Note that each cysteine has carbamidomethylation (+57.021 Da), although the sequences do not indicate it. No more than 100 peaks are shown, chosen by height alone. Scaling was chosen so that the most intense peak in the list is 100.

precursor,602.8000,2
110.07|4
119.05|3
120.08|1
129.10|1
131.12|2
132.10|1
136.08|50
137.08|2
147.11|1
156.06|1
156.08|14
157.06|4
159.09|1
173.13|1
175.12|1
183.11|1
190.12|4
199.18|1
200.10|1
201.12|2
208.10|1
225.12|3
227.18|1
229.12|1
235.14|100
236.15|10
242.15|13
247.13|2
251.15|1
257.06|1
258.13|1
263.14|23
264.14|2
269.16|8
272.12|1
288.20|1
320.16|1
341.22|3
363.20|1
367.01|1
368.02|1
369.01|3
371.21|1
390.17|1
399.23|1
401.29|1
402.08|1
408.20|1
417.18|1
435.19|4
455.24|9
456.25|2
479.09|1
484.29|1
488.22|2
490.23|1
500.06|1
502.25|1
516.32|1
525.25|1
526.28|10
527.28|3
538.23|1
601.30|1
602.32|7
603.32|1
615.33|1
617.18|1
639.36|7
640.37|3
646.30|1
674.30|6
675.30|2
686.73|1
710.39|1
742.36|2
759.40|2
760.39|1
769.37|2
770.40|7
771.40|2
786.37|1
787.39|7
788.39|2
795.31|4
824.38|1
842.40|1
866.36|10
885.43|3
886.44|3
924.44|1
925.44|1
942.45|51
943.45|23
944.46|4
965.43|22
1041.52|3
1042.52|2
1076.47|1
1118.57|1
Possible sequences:
1) YVGDMLAWLH: highly likely
Modifications: none; Molecular formula: C57H81N13O14S; Share of listed intensity explained: 71%; Bonds covered: 9 of 9; Protein's organism: Homo sapiens; Precursor neutral mass: 1203.585 Da
Peak assignments:
ion	m/z
a2	235.14
y8	942.45
imm. Y	136.08
y8 M+1	943.45
b2	263.14
y1	156.08
a2 M+1	236.15
y4	526.28
y3	455.24
y2	269.16
y5	639.36
y6	770.40
imm. H	110.07
y8 M+2	944.46
b4	435.19
y9	1041.52
y7 M+1	886.44
y7	885.43
y5 M+1	640.37
y4 M+1	527.28
y6 M+1	771.40
imm. Y M+1	137.08
y9 M+1	1042.52
y3 M+1	456.25
b2 M+1	264.14
b3	320.16
int LAW	371.21
y8-H2O	924.44
int AW	258.13
int MLAW	502.25
b4-H2O	417.18
y2-H2O	251.15
int LAWL	484.29
y8-H2O M+1	925.44
imm. W	159.09
int VGD	272.12

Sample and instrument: The sample was prepared from Homo sapiens. The data were collected using HCD fragmentation.